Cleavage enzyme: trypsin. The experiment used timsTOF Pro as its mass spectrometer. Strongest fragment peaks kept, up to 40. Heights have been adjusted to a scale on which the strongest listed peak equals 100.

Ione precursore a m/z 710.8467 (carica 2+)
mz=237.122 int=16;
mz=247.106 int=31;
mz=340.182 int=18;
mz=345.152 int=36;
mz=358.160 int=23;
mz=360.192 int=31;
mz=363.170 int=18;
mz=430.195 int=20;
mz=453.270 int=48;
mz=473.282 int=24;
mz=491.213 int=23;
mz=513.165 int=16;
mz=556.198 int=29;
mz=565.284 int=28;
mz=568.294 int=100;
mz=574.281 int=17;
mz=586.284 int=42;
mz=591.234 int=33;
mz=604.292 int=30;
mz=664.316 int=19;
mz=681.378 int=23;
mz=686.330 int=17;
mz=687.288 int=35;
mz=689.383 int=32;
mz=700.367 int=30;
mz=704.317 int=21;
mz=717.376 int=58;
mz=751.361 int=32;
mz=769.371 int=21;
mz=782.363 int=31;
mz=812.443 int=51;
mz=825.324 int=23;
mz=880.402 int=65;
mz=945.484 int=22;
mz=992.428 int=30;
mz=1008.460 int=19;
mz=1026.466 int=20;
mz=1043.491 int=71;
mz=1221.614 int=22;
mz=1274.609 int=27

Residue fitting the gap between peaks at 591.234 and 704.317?
It works out to 113.083, which fits leucine or isoleucine (L/I) (residue mass 113.084).

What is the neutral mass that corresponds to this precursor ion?
Neutral mass = 2 × (m/z − 1.00728) = 1419.679 Da.

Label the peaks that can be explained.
{"591.234": "y5", "704.317": "y6", "1043.491": "y9", "604.292": "b5", "717.376": "b6", "945.484": "b8", "1274.609": "b11", "687.288": "y6-NH3", "1026.466": "y9-NH3", "247.106": "b2-H2O", "360.192": "b3-H2O", "586.284": "b5-H2O", "812.443": "b7-H2O", "237.122": "a2", "689.383": "a6", "340.182": "LPE internal", "453.270": "LPEL internal", "568.294": "PELLD internal"}

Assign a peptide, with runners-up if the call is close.
YTLPELLDNSQQ
Assignment confidence: 0.99

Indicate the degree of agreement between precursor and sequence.
The theoretical m/z is 710.8514, which gives an error of -6.6 ppm.

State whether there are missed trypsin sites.
None were missed.